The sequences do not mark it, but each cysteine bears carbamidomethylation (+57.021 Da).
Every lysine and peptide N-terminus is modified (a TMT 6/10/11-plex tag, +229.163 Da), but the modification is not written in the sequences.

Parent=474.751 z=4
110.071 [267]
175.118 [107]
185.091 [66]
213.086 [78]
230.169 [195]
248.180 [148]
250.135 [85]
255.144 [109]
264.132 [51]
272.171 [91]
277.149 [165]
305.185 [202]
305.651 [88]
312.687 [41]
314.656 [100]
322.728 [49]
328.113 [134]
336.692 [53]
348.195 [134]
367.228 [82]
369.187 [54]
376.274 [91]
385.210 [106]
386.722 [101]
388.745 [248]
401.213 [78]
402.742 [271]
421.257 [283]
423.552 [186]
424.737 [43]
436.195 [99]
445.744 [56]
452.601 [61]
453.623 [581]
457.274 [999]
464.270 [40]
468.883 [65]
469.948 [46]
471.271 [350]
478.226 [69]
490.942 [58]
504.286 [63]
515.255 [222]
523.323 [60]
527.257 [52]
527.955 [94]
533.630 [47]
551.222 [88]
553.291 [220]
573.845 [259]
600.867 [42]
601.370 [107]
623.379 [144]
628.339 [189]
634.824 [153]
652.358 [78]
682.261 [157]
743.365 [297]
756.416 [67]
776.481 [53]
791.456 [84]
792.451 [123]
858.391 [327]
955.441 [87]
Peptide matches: {"KGCHPDDIENPR": 0.99}
Matched intensity: 36%
Bonds covered: 9 of 11
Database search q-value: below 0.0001
From protein: Integrin beta-1 (ITGB1, P53713)
Species: Felis catus
Fragment annotation: 175.118 (y1) | 272.171 (y2) | 515.255 (y4) | 628.339 (y5) | 743.365 (y6) | 858.391 (y7) | 955.441 (y8) | 478.226 (y8++) | 322.728 (b2++) | 402.742 (b3++) | 471.271 (b4++) | 385.210 (b6+++) | 634.824 (b7++) | 423.552 (b7+++) | 255.144 (y2-NH3) | 369.187 (y3-NH3) | 776.481 (a3) | 328.113 (internal PDD) | 110.071 (immonium H) | 230.169 (tag ion)

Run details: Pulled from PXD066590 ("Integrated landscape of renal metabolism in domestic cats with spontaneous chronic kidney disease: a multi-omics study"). Sample source (organism): Felis catus. The study profiles metabolic reprogramming in the kidneys of domestic cats with spontaneous chronic kidney disease, comparing healthy controls, early-stage (IRIS 1/2) and late-stage (IRIS 3/4) CKD. Renal cortex and medulla proteomes were measured with TMT 6-plex multiplexing, with pooled reference channels in every set, alongside serum metabolomics and tissue RNA-seq. Conditions of this sample: material: kidney medulla. Proteins were cut into peptides with trypsin. Acquisition instrument: Orbitrap Fusion Lumos.